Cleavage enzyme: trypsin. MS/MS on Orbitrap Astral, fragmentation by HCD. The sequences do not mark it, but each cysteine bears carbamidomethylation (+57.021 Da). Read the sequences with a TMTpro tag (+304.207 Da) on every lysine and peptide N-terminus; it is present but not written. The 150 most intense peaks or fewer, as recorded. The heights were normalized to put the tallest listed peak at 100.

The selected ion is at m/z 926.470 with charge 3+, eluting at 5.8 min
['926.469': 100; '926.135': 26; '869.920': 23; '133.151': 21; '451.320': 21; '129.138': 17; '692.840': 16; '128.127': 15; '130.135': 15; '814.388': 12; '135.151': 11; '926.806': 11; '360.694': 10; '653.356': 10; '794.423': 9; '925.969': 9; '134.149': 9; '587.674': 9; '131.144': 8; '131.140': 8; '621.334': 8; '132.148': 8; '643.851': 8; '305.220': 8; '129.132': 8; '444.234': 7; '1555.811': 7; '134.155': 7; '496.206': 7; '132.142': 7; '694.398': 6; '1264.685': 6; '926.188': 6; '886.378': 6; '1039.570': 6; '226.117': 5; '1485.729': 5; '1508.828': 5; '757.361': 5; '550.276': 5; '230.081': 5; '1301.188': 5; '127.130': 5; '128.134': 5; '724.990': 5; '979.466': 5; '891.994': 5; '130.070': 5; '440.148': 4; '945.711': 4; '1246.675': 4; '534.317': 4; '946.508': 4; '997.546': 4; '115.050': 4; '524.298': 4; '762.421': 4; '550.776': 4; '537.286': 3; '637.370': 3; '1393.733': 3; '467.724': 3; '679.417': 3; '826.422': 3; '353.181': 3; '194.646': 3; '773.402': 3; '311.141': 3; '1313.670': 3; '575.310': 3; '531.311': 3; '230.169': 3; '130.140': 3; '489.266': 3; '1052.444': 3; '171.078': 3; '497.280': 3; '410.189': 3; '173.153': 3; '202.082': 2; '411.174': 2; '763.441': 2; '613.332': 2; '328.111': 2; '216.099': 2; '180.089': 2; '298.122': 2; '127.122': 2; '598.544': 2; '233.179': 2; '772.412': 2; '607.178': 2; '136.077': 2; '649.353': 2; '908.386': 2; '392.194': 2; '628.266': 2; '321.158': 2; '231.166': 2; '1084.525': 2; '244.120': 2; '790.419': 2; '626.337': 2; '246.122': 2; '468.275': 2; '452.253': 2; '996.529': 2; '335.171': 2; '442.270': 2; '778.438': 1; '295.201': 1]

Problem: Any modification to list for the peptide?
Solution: The answer is no.

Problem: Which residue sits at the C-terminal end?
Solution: K, that is, lysine.

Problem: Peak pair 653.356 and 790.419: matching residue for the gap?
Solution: The interval measures 137.063 and matches histidine (H), residue mass 137.059.

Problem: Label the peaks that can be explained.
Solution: 451.320 (y1) | 694.398 (y3) | 1039.570 (y6) | 1264.685 (y8) | 1393.733 (y9) | 468.275 (b1) | 653.356 (b3) | 790.419 (b4) | 444.234 (b5(2+)) | 550.276 (b7(2+)) | 692.840 (b10(2+)) | 757.361 (b11(2+)) | 869.920 (b13(2+)) | 575.310 (y7-H2O(2+)) | 1246.675 (y8-H2O) | 772.412 (b4-H2O) | 762.421 (a4) | 926.469 (precursor(3+)) | 136.077 (immonium Y) | 127.122 (reporter) | 127.130 (reporter) | 128.127 (reporter) | 128.134 (reporter) | 129.132 (reporter) | 129.138 (reporter) | 130.135 (reporter) | 130.140 (reporter) | 131.140 (reporter) | 131.144 (reporter) | 132.142 (reporter) | 132.148 (reporter) | 133.151 (reporter) | 134.149 (reporter) | 134.155 (reporter) | 135.151 (reporter) | 550.776 (b7(2+) isotope) | 926.806 (precursor(3+) isotope)

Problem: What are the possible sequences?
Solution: YGQHPPDAVDEPQMLTNEK, 99%

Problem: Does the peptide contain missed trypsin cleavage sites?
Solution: There are none.

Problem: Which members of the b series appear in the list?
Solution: b1, b3, b4, b5, b7, b10, b11 and b13.

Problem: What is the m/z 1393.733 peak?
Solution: The annotation at m/z 1393.733 is y9, which stands for the last 9 residues (EPQMLTNEK), charge 1+.